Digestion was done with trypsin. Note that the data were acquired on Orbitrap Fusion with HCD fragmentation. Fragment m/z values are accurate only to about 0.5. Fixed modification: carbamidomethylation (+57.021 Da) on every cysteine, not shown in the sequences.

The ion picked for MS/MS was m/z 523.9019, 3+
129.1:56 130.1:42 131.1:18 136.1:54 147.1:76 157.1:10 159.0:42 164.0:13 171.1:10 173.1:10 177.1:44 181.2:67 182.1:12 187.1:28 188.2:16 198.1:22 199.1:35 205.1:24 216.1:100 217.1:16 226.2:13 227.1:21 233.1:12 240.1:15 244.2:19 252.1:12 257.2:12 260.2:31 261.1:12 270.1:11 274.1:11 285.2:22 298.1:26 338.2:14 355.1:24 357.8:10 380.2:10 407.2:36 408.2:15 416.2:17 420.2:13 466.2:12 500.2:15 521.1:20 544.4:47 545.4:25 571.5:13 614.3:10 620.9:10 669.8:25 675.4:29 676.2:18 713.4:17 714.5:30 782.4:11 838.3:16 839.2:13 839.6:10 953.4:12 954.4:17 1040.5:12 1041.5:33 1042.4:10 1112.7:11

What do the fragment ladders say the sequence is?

Precursor at m/z 523.9019 and 3+, hence neutral mass 1568.684 Da.

y series, C-terminal residue first, counted from water plus a proton (19.018):
y1 147.1: +128.1 = K/Q
y2 260.2: +113.1 = L/I
y3 407.2: +147.0 = F
y4 544.4: +137.2 = H
y5 675.4: +131.0 = M
y6 838.3: +162.9 = Y
y7 953.4: +115.1 = D
y8 1040.5: +87.1 = S
Remaining mass between the last y ion and MH+: 529.2 = a gap, left open

That gives {529.2}SDYMHFL(K/Q); these steps do not settle the rest. Mass does not tell L from I, so L stands for either.

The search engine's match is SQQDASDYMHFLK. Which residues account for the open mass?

The gap of 529.2 is SQQDA, calculated 529.213.
Its calculated mass is 1568.693 Da, and the precursor gives 1568.684.

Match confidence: 99%
Identified fragments: y1-H2O (129.1); imm. Y (136.1); y1 (147.1); b2-H2O (198.1); b2-NH3 (199.1); b2 (216.1); y2 (260.2); y5++ (338.2); b7-H2O++ (357.8); y3 (407.2); y4 (544.4); y5 (675.4); y6 (838.3); y7 (953.4); y8 (1040.5)